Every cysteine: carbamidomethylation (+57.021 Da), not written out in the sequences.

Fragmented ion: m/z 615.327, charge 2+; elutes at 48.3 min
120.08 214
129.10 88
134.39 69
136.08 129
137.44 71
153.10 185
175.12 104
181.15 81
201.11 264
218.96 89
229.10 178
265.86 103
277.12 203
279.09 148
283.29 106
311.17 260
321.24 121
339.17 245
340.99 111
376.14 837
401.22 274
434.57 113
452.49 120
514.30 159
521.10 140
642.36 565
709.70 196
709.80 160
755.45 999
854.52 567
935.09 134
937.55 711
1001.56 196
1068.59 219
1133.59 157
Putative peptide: PMM(+15.99)VLQLPER
Estimated confidence: 99%
Next best: none in contention
Elemental formula: C53H92N14O15S2; Calculated monoisotopic mass: 1228.6308 Da; Intensity explained: 60%; Protein: mRNA export factor RAE1 (RAE1, P78406); Protein positions: 163-172; Neutral mass: 1228.639 Da; Residues whose order the peaks leave open: P1-M2, P8-E9
Matched peaks: 755.45 is y6 | 376.14 is b3 | 937.55 is y8-CH4SO | 854.52 is y7 | 642.36 is y5 | 401.22 is y3 | 201.11 is a2 | 1001.56 is y8 | 229.10 is b2 | 514.30 is y4 | 279.09 is int MM(+15.99) | 175.12 is y1

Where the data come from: Organism of origin: Homo sapiens. Fragmentation | HCD.